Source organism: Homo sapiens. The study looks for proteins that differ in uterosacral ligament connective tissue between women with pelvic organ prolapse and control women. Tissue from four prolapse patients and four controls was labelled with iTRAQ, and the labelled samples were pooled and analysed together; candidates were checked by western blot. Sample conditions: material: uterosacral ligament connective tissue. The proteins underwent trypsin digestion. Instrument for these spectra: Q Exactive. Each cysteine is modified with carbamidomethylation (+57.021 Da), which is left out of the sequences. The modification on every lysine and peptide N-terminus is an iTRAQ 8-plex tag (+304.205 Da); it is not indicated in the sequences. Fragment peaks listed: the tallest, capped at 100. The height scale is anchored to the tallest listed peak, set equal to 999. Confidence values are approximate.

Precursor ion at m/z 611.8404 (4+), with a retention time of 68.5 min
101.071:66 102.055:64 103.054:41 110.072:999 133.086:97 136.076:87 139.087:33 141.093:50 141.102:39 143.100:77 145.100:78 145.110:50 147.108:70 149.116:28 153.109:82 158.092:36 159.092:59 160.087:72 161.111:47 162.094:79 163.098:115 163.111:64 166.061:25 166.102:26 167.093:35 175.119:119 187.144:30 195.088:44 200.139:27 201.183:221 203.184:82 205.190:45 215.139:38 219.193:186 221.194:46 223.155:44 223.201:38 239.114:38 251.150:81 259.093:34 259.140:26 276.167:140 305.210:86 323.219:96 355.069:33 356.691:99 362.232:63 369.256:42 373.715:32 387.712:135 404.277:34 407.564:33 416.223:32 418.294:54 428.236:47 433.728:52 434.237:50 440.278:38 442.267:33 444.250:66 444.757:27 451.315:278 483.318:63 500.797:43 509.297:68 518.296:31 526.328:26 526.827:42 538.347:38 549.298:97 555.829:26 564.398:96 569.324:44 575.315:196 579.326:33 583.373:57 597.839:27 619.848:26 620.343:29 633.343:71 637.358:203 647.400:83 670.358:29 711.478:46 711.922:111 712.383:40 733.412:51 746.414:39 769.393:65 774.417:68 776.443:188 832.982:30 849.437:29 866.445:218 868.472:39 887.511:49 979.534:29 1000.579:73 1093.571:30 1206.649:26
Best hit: GFQHLLHTLNLPGHGLETR
Estimated probability: 99%
PTMs: only the fixed ones | Calculated mass: 2443.3391 Da | Precursor error: -2.7 ppm | Matched intensity: 48% | Cleavages seen: 17 of 18 | Source protein: Kallistatin (SERPINA4, P29622) | Taxon: Homo sapiens | Observed mass: 2443.332 Da
Fragment ions:
101.071 → imm Q
102.055 → imm E
110.072 → imm H
158.092 → y1-NH3
167.093 → internal GH-CO
175.119 → y1
187.144 → internal TL-CO
195.088 → internal GH
215.139 → internal TL
223.155 → internal HL-CO
239.114 → internal HT
251.150 → internal HL
259.140 → y2-NH3
276.167 → y2
305.210 → intact tag
356.691 → y6 2+
362.232 → b1
387.712 → b4 2+
433.728 → y8 2+
442.267 → internal TLNL
444.250 → b5 2+
500.797 → b6 2+
509.297 → b2
518.296 → y4
569.324 → b7 2+
575.315 → y5
619.848 → b8 2+
620.343 → b3-NH3
637.358 → b3
712.383 → y6
733.412 → b10 2+
769.393 → y7
774.417 → b4
866.445 → y8
887.511 → b5
979.534 → y9
1000.579 → b6
1093.571 → y10
1206.649 → y11